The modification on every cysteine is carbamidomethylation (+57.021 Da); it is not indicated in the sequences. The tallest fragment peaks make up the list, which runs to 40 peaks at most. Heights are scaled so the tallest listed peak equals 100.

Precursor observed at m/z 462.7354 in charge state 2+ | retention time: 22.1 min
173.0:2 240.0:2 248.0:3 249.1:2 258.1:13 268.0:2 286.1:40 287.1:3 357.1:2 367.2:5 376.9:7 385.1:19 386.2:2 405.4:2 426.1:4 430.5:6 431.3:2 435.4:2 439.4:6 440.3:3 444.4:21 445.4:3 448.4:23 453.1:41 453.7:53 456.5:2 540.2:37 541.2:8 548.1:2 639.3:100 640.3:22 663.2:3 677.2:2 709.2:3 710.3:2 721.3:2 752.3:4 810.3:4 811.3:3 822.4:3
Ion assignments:
mz,ion
173.0,b2
248.0,y2
258.1,a3
268.0,b3-H2O
286.1,b3
367.2,b4-H2O
385.1,b4
386.2,b4 M+1
453.7,precursor-H2O^2
540.2,y4
541.2,y4 M+1
548.1,b5
639.3,y5
640.3,y5 M+1
677.2,b6
752.3,y6
Candidate sequences:
1. DGIVYETK	99%
Formula: C41H65N9O15
Share of listed intensity explained: 67%
Cleavages seen: 5 of 7
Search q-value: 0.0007
Precursor neutral mass: 923.456 Da
Residues whose order the peaks leave open: D1-G2, T7-K8

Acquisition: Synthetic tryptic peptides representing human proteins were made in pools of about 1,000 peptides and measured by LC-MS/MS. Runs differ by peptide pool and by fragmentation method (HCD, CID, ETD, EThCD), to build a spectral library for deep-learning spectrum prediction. Conditions of this sample: run type: standard; material: synthetic tryptic peptide pool. Spectra were acquired by CID fragmentation; the instrument was Orbitrap Fusion ETD. Fragment m/z values are accurate only to about 0.5. No biological sample was used; the peptides were synthesised.